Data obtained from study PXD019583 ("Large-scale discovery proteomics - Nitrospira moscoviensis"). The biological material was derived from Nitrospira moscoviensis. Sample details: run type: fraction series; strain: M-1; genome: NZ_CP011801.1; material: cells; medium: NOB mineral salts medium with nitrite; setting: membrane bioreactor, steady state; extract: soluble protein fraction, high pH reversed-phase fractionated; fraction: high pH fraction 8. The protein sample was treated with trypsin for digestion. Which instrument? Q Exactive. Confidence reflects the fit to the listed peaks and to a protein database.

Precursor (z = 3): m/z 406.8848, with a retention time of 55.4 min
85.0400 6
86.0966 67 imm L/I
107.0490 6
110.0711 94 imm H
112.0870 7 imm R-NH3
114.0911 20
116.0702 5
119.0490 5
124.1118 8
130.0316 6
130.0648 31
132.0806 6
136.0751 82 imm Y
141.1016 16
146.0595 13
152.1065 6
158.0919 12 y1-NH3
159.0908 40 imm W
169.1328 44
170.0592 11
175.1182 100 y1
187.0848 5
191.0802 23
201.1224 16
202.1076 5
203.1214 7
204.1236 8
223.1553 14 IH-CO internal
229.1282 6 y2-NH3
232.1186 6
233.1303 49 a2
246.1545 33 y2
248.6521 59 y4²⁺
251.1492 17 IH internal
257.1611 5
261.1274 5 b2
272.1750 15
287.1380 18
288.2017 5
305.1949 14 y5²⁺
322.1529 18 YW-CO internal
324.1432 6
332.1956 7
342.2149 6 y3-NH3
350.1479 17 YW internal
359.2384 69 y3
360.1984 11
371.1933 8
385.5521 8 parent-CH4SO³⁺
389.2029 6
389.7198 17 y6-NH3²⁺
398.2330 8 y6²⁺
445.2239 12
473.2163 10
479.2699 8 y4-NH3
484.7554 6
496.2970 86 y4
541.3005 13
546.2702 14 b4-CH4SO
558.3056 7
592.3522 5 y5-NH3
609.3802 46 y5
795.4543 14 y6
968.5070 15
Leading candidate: M[Oxidation]IYWIHIAR (prob. 99%)
Mods: oxidation on M1
Molecular formula: C58H87N15O12S
Theoretical neutral mass: 1217.6379 Da
Error: -4.4 ppm
Explained intensity: 70%
Cleavages seen: 7 of 8
From protein: Uncharacterized protein (NITMOv2_1101, A0A0K2GAB6)
Location: 1-9
Observed mass: 1217.633 Da
Order not fixed by the main ion series: M1-I2